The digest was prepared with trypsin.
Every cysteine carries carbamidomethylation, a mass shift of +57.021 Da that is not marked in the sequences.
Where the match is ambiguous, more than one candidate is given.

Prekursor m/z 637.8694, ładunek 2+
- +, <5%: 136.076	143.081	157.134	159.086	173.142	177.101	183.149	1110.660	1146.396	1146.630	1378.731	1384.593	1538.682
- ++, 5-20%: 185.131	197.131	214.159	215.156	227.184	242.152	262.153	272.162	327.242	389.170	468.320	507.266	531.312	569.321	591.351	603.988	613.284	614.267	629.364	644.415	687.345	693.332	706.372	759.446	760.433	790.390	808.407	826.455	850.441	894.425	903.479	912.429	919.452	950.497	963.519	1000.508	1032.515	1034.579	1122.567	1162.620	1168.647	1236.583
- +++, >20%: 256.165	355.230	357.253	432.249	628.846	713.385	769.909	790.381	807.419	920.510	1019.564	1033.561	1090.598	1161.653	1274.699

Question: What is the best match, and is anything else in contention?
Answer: IAAVLTDSFPLK (prob. 0.99)

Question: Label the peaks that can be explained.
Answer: 920.510 [y8], 807.419 [y7], 628.846 [prec-H2O++], 1090.598 [y10], 256.165 [b3], 357.253 [y3], 1019.564 [y9], 1161.653 [y11], 355.230 [b4], 185.131 [b2], 242.152 [internal AAV], 629.364 [prec-NH3++], 327.242 [a4], 790.390 [y7-NH3], 706.372 [y6], 468.320 [b5], 591.351 [y5], 903.479 [y8-NH3], 143.081 [internal AA], 1110.660 [b11-H2O], 157.134 [a2]